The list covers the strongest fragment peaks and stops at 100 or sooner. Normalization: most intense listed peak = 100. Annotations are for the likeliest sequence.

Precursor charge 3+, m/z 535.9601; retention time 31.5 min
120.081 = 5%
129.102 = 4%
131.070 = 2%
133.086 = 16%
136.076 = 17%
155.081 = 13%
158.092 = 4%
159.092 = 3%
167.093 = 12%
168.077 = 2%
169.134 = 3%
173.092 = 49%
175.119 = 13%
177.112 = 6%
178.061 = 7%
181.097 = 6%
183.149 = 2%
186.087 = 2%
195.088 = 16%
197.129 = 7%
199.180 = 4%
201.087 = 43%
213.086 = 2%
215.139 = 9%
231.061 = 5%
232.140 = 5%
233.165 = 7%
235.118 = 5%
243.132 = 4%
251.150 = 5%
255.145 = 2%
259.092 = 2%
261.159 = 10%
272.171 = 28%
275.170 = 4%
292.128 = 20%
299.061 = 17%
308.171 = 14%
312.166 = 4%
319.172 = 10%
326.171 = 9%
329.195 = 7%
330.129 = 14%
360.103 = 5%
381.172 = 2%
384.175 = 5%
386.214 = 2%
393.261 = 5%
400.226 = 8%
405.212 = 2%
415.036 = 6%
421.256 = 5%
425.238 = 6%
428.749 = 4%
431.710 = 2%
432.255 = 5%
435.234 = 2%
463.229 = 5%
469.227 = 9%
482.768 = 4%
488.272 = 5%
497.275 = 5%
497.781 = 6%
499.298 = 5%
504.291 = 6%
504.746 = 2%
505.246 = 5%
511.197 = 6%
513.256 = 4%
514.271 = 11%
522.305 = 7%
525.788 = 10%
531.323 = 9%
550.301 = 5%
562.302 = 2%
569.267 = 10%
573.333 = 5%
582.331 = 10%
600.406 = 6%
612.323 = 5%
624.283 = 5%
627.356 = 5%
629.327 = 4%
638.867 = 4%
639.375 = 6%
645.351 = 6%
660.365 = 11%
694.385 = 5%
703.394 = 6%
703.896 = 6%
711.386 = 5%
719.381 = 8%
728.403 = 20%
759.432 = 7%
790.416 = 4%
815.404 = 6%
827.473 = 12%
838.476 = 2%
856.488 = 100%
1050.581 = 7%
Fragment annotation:
158.092,y1-NH3
173.092,a2
175.119,y1
201.087,b2
232.140,y2
308.171,LGH internal
319.172,y3
326.171,PVE internal
330.129,b3
421.256,ILGH internal
425.238,PVEV internal
428.749,y8++
432.255,y4
463.229,HPVE internal
488.272,y9-H2O++
497.275,y9++
497.781,y9++ 13C
525.788,y10++
531.323,y5
582.331,y11++
638.867,y12++
660.365,y6
694.385,y13-H2O++
703.394,y13++
703.896,y13++ 13C
759.432,y7
838.476,y8-H2O
856.488,y8
1050.581,y10
Interpretation: AEEILGHPVEVISGR
Conf.: very strong
Not ruled out: nothing close
Modified residues: none
Precursor error: +3.9 ppm
Matched intensity: 44%
Bond coverage: 13 of 14
Precursor neutral mass: 1604.858 Da

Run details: Protein digestion was performed with trypsin. Acquired on Q Exactive.